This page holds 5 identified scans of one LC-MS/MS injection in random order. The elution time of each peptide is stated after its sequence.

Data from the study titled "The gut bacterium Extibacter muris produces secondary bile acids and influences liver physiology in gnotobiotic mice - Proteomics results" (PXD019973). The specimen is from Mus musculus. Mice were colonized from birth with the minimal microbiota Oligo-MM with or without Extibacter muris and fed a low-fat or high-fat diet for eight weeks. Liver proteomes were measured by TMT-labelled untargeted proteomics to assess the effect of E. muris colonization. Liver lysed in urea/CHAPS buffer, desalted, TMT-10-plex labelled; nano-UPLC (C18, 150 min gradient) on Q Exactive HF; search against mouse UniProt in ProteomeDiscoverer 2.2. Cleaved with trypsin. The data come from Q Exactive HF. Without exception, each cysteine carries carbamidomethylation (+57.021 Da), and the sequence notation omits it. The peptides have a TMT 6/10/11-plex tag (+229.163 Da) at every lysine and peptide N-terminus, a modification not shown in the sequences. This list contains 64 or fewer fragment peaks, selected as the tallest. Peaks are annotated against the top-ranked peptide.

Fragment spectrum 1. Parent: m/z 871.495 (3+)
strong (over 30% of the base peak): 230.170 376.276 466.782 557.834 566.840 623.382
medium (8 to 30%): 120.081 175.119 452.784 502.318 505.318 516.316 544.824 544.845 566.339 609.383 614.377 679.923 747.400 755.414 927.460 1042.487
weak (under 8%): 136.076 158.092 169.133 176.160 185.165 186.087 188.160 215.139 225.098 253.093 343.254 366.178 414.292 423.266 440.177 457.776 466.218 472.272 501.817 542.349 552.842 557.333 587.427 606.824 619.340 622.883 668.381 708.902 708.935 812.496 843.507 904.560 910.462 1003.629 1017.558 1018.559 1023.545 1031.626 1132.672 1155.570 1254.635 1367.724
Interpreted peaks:
y1 +K	376.276
y2 +E	505.318
y3 +Y	668.381
y4 +S	755.414
y6 +GD	927.460
y7 +D	1042.487
y8 +L	1155.570
y9 +V	1254.635
y10 +L	1367.724
b1 +K	587.427
b4++ +SGN	423.266
b5++ +S	466.782
b6 +V	1031.626
b6++	516.316
b7 +T	1132.672
b7++	566.840
b8++ +L	623.382
b9++ +L	679.923
b12++ +VLD	843.507
b5-H2O++	457.776
b7-H2O++	557.834
b8-H2O++	614.377
a6	1003.629
int(TL)	215.139
immonium Y	136.076
intact tag	230.170
Interpretation: KSGNSVTLLVLDGDSYEK, near certain
tR = 77.1 min

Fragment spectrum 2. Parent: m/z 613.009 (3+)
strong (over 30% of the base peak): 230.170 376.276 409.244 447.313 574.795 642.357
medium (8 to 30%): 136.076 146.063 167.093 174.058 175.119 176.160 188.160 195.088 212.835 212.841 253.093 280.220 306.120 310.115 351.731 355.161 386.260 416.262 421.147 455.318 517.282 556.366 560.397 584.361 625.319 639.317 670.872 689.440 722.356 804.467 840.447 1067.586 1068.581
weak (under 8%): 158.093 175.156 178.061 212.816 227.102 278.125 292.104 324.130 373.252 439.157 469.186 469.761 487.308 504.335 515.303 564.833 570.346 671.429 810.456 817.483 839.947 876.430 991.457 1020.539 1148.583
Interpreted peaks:
y1 +K	376.276
y2 +A	447.313
y3 +I	560.397
y4 +E	689.440
y5 +D	804.467
y7 +TD	1020.539
b2++ +KD	351.731
b3 +D	817.483
b3++	409.244
b5++ +TD	517.282
b6 +D	1148.583
b6++	574.795
b7++ +E	639.317
y4-H2O	671.429
intact tag	230.170
Interpretation: KDDTDDEIAK, near certain
tR = 43.6 min

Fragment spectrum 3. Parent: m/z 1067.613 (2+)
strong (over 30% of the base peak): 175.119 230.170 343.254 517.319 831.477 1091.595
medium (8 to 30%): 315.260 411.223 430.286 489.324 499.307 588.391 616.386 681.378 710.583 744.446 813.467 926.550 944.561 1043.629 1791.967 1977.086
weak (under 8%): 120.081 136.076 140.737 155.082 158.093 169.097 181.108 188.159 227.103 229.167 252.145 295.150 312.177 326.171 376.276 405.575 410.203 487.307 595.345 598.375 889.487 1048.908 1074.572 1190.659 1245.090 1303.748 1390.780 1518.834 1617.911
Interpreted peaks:
y1 +R	175.119
y2 +H	312.177
y6	681.378
y10	1091.595
y11 +V	1190.659
y12 +I	1303.748
y13 +S	1390.780
y14 +Q	1518.834
y15 +V	1617.911
y17 +SS	1791.967
b1 +I	343.254
b2 +S	430.286
b3 +S	517.319
b4 +V	616.386
b5 +Q	744.446
b6 +S	831.477
b7 +I	944.561
b8 +V	1043.629
y1-NH3	158.093
y2-NH3	295.150
y10-NH3	1074.572
b3-H2O	499.307
b4-H2O	598.375
b6-H2O	813.467
b7-H2O	926.550
a1	315.260
a3	489.324
a4	588.391
int(PA)	169.097
int(PALE)	411.223
int(PALEIA)	595.345
intact tag	230.170
Interpretation: ISSVQSIVPALEIANAHR, near certain
tR = 85.5 min

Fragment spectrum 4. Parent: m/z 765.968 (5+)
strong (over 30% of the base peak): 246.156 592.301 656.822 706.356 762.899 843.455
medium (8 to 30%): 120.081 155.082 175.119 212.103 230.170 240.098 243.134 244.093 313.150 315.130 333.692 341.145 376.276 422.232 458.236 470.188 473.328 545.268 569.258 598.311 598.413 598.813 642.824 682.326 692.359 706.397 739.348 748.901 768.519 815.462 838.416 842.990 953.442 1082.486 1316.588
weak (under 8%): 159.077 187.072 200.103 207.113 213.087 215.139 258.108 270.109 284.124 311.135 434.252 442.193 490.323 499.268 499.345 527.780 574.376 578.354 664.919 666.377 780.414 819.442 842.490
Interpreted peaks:
y1 +R	175.119
y2 +A	246.156
y4 +PD	458.236
y5 +S	545.268
y6 +H	682.326
y7 +G	739.348
y8 +V	838.416
y9 +D	953.442
y10 +E	1082.486
y12 +SF	1316.588
b2 +FL	490.323
b4 +SE	706.397
b5 +H	843.455
b5++	422.232
b7++ +PG	499.268
b8++ +G	527.780
b9++ +E	592.301
b10++ +E	656.822
b11++ +V	706.356
b12++ +L	762.899
b13++ +L	819.442
a5	815.462
int(PG)	155.082
int(GE-CO)	159.077
int(GE)	187.072
int(QA)	200.103
int(PGG)	212.103
int(PD)	213.087
int(LE-CO)	215.139
int(EQ-H2O)	240.098
int(LE)	243.134
int(GGE)	244.093
int(EQ)	258.108
int(PDA)	284.124
int(AGAD)	315.130
int(PGGE)	341.145
int(PGGEE)	470.188
int(PGGEEV)	569.258
immonium F	120.081
intact tag	230.170
Interpretation: FLSEHPGGEEVLLEQAGADATESFEDVGHSPDAR, near certain
tR = 94.5 min

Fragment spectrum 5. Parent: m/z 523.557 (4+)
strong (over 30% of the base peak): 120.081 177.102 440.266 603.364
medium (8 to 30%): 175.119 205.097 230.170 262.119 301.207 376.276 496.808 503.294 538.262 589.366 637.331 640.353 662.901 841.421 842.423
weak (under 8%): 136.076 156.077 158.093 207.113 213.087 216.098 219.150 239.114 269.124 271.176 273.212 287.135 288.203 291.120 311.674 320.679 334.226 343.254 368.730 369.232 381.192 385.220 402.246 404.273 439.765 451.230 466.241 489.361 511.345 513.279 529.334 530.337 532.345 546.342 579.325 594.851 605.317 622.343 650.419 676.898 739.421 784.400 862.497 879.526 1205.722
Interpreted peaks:
y1 +R	175.119
y2 +L	288.203
y3 +N	402.246
y4 +T	503.294
y5 +H	640.353
y5++	320.679
y6 +V	739.421
b1 +A	301.207
b3 +PI	511.345
b4++ +R	334.226
b6 +PD	879.526
b6++	440.266
b7++ +I	496.808
b8++ +V	546.342
b9 +N	1205.722
b9++	603.364
b10++ +F	676.898
y1-NH3	158.093
y2-NH3	271.176
y3-NH3	385.220
y5-H2O	622.343
y5-H2O++	311.674
b4-NH3	650.419
b6-NH3	862.497
b9-NH3++	594.851
a1	273.212
int(PD)	213.087
int(TN)	216.098
int(HT)	239.114
int(NF)	262.119
int(HTNL)	466.241
int(PIRPD)	579.325
immonium F	120.081
intact tag	230.170
Interpretation: APIRPDIVNFVHTNLR, near certain
tR = 72.5 min